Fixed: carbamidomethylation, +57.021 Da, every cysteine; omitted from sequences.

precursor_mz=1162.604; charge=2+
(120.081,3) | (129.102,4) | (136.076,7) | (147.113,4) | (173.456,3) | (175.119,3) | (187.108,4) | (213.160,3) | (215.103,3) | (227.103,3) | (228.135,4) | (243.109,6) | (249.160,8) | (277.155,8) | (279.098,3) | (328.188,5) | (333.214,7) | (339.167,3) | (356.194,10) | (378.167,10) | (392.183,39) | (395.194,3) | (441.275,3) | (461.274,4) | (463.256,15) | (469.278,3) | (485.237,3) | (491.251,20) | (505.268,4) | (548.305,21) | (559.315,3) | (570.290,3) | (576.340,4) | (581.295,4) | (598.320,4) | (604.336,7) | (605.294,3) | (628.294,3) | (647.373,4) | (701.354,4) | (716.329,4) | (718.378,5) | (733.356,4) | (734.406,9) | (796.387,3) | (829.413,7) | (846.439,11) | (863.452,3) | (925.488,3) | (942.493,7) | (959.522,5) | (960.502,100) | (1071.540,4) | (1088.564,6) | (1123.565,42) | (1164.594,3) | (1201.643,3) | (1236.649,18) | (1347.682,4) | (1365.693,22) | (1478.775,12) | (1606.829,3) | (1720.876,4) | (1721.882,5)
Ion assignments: y1-H2O 129.102; immonium Y 136.076; y1 147.113; internal SV 187.108; internal VL 213.160; internal DV 215.103; internal PE 227.103; internal LN 228.135; internal NQ 243.109; a2 249.160; b2 277.155; internal YD 279.098; internal DVL 328.188; y3 333.214; internal LNQ 356.194; internal YDV 378.167; b3 392.183; y4 461.274; a4 463.256; internal LNQL 469.278; internal NQLE 485.237; b4 491.251; y5 548.305; a5 576.340; b5 604.336; internal PESVSQ 628.294; y6 647.373; b6-NH3 701.354; b6 718.378; y7 734.406; b7-NH3 829.413; b7 846.439; y8 863.452; b8-NH3 942.493; b8 959.522; y9 960.502; b9-NH3 1071.540; b9 1088.564; y10 1123.565; b10 1201.643; y11 1236.649; b11-NH3 1347.682; y12 1365.693; y13 1478.775; y14 1606.829; y15 1720.876; y15 13C 1721.882
Possible peptides:
1. IYDVLNQLELYPESVSQSVK (secure, 99%)
Theoretical neutral mass: 2323.1947 Da
Intensity explained: 90%
Bonds covered: 17 of 19
Observed mass: 2323.193 Da
Stretches of unproven order: I1-Y2, S18-V19

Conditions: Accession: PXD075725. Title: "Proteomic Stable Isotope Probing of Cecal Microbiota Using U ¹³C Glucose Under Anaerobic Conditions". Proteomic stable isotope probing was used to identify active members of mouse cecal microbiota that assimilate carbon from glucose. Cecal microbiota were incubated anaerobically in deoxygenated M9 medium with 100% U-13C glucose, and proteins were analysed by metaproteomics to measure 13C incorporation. Experimental condition: organism: mouse cecal microbiota; treatment: 100% U-13C glucose labelling; medium: deoxygenated M9 medium with 0.3 g/L sodium thioglycolate; setting: anaerobic incubation. The digest was prepared with trypsin. The mass spectrometer used was Orbitrap Fusion Lumos, with HCD as the fragmentation method.